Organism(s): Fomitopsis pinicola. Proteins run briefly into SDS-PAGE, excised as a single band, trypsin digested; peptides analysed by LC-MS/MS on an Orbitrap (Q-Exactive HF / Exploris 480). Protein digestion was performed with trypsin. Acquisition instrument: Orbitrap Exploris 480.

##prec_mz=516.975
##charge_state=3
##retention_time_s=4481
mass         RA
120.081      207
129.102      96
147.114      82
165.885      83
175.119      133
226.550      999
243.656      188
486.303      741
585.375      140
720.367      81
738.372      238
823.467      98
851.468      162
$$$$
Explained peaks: 175.119 y1 +R; 486.303 y4 +PLT; 243.656 y4^2; 585.375 y5 +V; 738.372 b7; 851.468 b8 +L; 720.367 b7-18; 823.467 a8
Possible identities:
#1 LHTGLSELLVPLTR	0.90
Monoisotopic mass: 1547.9035 Da; Matched intensity: 55%; Cleavages seen: 5 of 13; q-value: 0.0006; Observed mass: 1547.903 Da